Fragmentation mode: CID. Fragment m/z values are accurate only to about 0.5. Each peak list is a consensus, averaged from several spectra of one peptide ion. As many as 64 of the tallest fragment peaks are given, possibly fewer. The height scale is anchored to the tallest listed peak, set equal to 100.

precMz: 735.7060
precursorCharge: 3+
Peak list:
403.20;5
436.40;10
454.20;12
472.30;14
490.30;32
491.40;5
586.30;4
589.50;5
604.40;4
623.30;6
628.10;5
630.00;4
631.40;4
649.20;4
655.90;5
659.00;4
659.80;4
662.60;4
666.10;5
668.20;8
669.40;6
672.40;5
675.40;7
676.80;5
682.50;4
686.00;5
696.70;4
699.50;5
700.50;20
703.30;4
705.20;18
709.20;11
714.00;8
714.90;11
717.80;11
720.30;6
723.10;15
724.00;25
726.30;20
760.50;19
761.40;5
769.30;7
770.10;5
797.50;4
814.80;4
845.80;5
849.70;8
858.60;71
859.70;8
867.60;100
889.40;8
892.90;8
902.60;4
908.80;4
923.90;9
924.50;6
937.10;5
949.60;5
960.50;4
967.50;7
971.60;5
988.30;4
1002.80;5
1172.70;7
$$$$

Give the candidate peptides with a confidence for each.
GTLSLPVEYNELEGNVSIDR
Confidence: 0.99
Alternative assignments: none close

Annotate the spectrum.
[(403.20, "y3"), (454.20, "b5-H2O"), (472.30, "b5"), (490.30, "y4"), (491.40, "y4 iso1"), (623.30, "y11++"), (703.30, "y6"), (705.20, "y12++"), (760.50, "y7"), (761.40, "y7 iso1"), (797.50, "b8"), (849.70, "b16-H2O++"), (858.60, "b16++"), (867.60, "y15++"), (889.40, "y8"), (892.90, "b17-H2O++"), (923.90, "y16++"), (960.50, "b9"), (967.50, "y17++")]

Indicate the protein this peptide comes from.
Putative lysine N-acyltransferase C17G9.06c (SPBC17G9.06c, Q9UUE3), residues 88 to 107.